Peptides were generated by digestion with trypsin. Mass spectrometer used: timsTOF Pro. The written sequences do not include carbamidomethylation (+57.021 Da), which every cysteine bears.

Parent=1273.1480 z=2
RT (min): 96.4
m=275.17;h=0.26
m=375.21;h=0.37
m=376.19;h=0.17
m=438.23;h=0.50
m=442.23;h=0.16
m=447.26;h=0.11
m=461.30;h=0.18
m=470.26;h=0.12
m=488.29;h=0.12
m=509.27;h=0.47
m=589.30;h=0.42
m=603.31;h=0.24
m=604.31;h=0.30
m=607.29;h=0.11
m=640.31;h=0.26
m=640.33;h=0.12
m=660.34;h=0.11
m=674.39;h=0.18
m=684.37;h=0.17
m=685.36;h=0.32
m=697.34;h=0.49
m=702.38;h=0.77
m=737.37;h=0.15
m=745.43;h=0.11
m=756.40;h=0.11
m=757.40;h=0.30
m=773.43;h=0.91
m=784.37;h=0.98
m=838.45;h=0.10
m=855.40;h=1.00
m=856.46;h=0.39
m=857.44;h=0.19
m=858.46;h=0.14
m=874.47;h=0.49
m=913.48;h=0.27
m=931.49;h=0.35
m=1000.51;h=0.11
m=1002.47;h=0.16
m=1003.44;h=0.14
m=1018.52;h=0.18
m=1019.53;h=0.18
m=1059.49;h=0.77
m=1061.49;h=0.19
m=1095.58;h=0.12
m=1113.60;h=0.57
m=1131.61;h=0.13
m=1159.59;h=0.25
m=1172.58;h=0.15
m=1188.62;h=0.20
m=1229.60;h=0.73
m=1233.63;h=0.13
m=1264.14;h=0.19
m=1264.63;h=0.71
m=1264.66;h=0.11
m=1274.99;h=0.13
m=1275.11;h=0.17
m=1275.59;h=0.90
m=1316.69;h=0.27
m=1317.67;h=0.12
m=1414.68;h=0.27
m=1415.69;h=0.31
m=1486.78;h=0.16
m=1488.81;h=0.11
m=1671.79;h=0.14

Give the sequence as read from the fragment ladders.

Precursor m/z = 1273.1480, charge = 2+, neutral mass = 2544.281 Da.

The y ladder begins at 19.018 (water plus a proton) and is read from the C-terminus:
y(n) 275.17: +256.15 = possibly K + Q (order not shown)
y(n) 438.23: +163.06 = Y
y(n) 509.27: +71.04 = A
y(n) 640.31: +131.04 = M
y(n) 697.34: +57.03 = G
y(n) 784.37: +87.03 = S
y(n) 855.40: +71.03 = A
y(n) 1002.47: +147.07 = F
y(n) 1059.49: +57.02 = G
y(n) 1172.58: +113.09 = L/I
y(n) 1229.60: +57.02 = G
y(n) 1414.68: +185.08 = possibly A + N, or G + Q (order not shown)
Step from the last y ion to MH+: 1130.61 = a gap, left open

b ions: N-terminus first, starting mass one proton (1.007):
b(n) 375.21: +374.20 = a gap, left open
b(n) 488.29: +113.08 = L/I
b(n) 603.31: +115.02 = D
b(n) 702.38: +99.07 = V
b(n) 773.43: +71.05 = A
b(n) 874.47: +101.04 = T
b(n) 931.49: +57.02 = G
b(n) 1018.52: +87.03 = S
b(n) 1131.61: +113.09 = L/I
b(n) 1188.62: +57.01 = G
b(n) 1316.69: +128.07 = Q
b(n) 1486.78: +170.09 = possibly A + V, or G + L/I (order not shown)

Reading, N- to C-terminus: <gap 374.20>LDVATGSLGQGLGFASGMAY<gap 256.15> (unresolved stretches are given as masses). L = Leu or Ile.

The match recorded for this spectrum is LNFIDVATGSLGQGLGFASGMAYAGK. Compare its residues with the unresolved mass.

- LNF: calculated 374.195, observed 374.20
- AGK: calculated 256.154, observed 256.15
Whole peptide: calculated 2544.268 Da, measured 2544.281.

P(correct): 0.99
Annotation: 275.17 (y3); 375.21 (b3); 376.19 (int FID); 438.23 (y4); 488.29 (b4); 509.27 (y5); 603.31 (b5); 640.31 (y6); 684.37 (b6-H2O); 685.36 (b6-NH3); 697.34 (y7); 702.38 (b6); 745.43 (a7); 756.40 (b7-NH3); 773.43 (b7); 784.37 (y8); 855.40 (y9); 856.46 (b8-H2O); 857.44 (b8-NH3); 874.47 (b8); 913.48 (b9-H2O); 931.49 (b9); 1000.51 (b10-H2O); 1002.47 (y10); 1018.52 (b10); 1019.53 (b10 isotope); 1059.49 (y11); 1113.60 (b11-H2O); 1131.61 (b11); 1159.59 (y24++); 1172.58 (y12); 1188.62 (b12); 1229.60 (y13); 1264.14 (p-H2O++); 1264.63 (p-NH3++); 1316.69 (b13); 1414.68 (y15); 1415.69 (y15 isotope); 1486.78 (b15)